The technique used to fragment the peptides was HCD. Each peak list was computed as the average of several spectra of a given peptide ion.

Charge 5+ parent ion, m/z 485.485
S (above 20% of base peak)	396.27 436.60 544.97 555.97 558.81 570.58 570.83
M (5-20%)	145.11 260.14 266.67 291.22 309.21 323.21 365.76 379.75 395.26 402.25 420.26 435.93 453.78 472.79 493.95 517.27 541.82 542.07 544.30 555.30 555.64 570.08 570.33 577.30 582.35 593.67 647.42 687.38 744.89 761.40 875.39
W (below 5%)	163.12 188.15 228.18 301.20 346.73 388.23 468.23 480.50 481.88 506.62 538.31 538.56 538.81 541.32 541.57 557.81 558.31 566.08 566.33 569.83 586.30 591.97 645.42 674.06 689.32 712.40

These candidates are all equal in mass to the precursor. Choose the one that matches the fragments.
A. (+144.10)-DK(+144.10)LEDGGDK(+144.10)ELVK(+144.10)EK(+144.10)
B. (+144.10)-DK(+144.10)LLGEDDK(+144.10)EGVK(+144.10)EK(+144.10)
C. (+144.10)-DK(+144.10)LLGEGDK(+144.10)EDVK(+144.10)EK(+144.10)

Pick C, (+144.10)-DK(+144.10)LLGEGDK(+144.10)EDVK(+144.10)EK(+144.10).

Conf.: confident, 99%
Peak identities: y1 (291.22), y2 (420.26), y3^2 (346.73), y4^2 (396.27), y5^2 (453.78), y7^3 (436.60), y9^3 (493.95), y11^3 (555.97), y12^3 (593.67), b1 (260.14), b2^2 (266.67), b3 (645.42), b3^2 (323.21), b4^2 (379.75), b6^2 (472.79), b8^2 (558.81), b10^3 (506.62), b11^3 (544.97), y2-18 (402.25), precursor-18^5 (481.88), internal DK(+144.10) (388.23), internal DK(+144.10)E (517.27), cleaved tag (145.11)